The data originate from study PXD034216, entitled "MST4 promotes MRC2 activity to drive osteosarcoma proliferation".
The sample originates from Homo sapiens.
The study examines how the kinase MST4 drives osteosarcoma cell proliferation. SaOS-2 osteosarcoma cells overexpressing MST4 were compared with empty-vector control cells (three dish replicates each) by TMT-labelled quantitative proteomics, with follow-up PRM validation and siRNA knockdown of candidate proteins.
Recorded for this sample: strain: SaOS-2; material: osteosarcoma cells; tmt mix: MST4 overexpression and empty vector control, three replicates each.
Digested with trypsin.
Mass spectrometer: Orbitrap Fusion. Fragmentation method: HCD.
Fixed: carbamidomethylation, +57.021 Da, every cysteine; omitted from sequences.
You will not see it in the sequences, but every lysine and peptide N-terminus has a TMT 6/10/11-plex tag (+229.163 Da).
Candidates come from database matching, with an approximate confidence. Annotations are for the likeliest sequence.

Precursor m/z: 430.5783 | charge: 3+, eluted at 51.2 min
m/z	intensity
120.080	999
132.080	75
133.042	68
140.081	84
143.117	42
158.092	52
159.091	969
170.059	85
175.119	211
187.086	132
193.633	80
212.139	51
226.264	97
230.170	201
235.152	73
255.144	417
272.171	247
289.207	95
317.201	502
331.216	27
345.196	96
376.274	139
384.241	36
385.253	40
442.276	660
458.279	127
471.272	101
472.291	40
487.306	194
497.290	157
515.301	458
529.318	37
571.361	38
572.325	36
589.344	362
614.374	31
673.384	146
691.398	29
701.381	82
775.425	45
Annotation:
| m/z | ion |
|---|---|
| 120.080 | immonium F |
| 158.092 | y1-NH3 |
| 159.091 | immonium W |
| 175.119 | y1 |
| 230.170 | intact tag |
| 255.144 | y2-NH3 |
| 272.171 | y2 |
| 289.207 | a1 |
| 317.201 | b1 |
| 385.253 | y3 |
| 442.276 | y4 |
| 487.306 | a3 |
| 497.290 | b3-H2O |
| 515.301 | b3 |
| 589.344 | y5 |
| 673.384 | a4 |
| 701.381 | b4 |
| 775.425 | y6 |
Candidate: SPTWFGIPR
Estimated confidence: very high, 99%
Elemental formula: C59[13C]4H93N14[15N]O14
Monoisotopic mass: 1288.7131 Da
Backbone bonds with an ion: 7 of 8
Source protein: General transcription factor II-I (GTF2I, P78347)
Residues: 620-628
Precursor neutral mass: 1288.713 Da
Order not fixed by the main ion series: P2-T3